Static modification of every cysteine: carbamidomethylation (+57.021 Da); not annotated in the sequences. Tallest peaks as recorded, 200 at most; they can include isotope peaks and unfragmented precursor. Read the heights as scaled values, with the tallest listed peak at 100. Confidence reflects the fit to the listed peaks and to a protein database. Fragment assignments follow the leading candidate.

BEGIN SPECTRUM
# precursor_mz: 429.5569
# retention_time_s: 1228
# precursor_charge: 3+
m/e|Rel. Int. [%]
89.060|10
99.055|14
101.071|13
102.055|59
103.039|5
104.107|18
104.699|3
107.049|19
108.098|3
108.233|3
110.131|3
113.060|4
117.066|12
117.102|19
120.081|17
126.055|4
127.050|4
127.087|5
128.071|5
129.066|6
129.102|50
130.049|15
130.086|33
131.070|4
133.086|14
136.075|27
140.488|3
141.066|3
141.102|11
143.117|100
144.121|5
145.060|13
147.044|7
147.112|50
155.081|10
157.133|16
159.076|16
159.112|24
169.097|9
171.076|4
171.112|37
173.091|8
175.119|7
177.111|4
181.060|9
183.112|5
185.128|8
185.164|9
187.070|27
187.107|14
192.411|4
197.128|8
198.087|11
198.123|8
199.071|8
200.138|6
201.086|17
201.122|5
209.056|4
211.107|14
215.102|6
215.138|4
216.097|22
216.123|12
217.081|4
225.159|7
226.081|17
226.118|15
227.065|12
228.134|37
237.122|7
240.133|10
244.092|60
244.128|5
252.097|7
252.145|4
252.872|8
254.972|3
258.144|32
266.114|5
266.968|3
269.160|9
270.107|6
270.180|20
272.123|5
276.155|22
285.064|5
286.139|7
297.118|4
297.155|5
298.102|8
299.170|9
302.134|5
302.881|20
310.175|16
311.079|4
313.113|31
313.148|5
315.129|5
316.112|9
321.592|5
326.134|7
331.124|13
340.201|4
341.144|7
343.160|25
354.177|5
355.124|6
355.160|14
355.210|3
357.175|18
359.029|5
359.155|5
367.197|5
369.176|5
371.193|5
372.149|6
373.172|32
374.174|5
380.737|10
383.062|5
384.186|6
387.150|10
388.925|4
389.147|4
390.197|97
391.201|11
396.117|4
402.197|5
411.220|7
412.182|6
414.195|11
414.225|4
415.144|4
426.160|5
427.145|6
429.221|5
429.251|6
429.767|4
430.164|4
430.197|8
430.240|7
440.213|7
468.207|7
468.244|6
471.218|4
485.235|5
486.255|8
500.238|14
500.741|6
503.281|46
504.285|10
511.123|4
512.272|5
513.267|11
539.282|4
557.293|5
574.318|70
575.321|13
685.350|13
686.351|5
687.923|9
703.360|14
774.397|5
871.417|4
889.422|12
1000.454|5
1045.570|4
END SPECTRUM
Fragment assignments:
143.12	a2
390.20	y3
574.32	y5
102.06	E immonium
129.10	y1-H2O
147.11	y1
503.28	y4
171.11	b2
130.09	y1-NH3
373.17	y3-NH3
258.14	y2-H2O
343.16	int VQD
276.16	y2
270.18	b3
357.18	int INE
500.24	y9-H2O++
703.36	y6
101.07	Q immonium
685.35	y6-H2O
575.32	y5 isotope
889.42	y8
414.20	int VQDA
391.20	y3 isotope
513.27	b5
387.15	int DAEA
504.29	y4 isotope
316.11	int DAE
299.17	int AIN
298.10	int DAE-H2O
486.26	y4-NH3
500.74	y9-H2O++ isotope
272.12	int AEA
774.40	y7
1000.45	y9-NH3
315.13	int QDA
144.12	a2 isotope
374.17	y3-NH3 isotope
557.29	y5-NH3
686.35	y6-H2O isotope
871.42	y8-H2O
252.15	y4++
Proposed peptides:
* GLVQDAEAINEK | firm
Modified residues: none; Chemical formula: C54H91N15O21; Monoisotopic mass: 1285.6514 Da; Error: -2.0 ppm; Bond coverage: 10 of 11; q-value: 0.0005; Precursor neutral mass: 1285.649 Da; Residues the ladder does not order: G1-L2

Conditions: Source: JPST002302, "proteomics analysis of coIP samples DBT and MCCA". The sample was taken from Mus musculus. Co-immunoprecipitation proteomics from mouse hearts to examine interaction partners of BCKDH complex component DBT and of MCCA in wild type versus mitolnc-deficient mice. Specific antibody pull-downs are compared with IgG control pull-downs, with three biological replicates per group, each analysed as several runs. The digestion used trypsin. Measured on Q Exactive (HCD).